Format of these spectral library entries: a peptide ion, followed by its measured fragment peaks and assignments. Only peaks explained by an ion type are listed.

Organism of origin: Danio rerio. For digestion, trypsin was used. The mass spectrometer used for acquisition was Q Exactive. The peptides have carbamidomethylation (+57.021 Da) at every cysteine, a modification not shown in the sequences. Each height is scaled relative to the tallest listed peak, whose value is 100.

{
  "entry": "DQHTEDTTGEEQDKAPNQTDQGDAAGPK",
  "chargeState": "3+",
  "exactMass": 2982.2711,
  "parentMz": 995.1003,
  "peaks": [[1298.595,100,"y13"],[381.151,28,"b3"],[649.800,26,"y13²⁺"],[1369.635,26,"y14"],[743.369,25,"y8"],[443.262,24,"y5"],[959.434,20,"y10"],[1302.078,17,"y25²⁺"],[301.187,15,"y3"],[989.423,15,"p-NH3³⁺"],[1243.484,15,"b11"],[858.392,14,"y9"],[1486.567,13,"b13"],[843.340,13,"b15²⁺"],[914.072,13,"y26³⁺"],[615.312,12,"y7"],[244.164,11,"y2"],[749.366,11,"y15²⁺"],[363.140,11,"b3-H2O"],[1251.550,11,"y24²⁺"],[482.198,11,"b4"],[834.839,10,"b15-NH3²⁺"],[1201.536,10,"y12"],[1087.498,10,"y11"],[685.322,9,"y14²⁺"],[1114.422,8,"b10"],[1281.574,8,"y13-NH3"],[834.342,8,"b15-H2O²⁺"],[372.223,8,"y4"],[244.129,7,"int DK"]]
}
Posterior probability: 0.99

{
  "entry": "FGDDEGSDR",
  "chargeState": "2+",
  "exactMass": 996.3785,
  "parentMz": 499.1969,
  "peaks": [[120.081,100,"F immonium"],[850.317,19,"y8"],[434.200,14,"y4"],[563.244,12,"y5"],[175.119,12,"y1"],[177.102,12,"a2"],[205.097,11,"b2"],[678.271,10,"y6"],[793.297,10,"y7"],[435.150,3,"b4"],[320.124,3,"b3"],[417.177,2,"y4-NH3"],[102.055,2,"E immonium"]]
}
Posterior probability: 0.99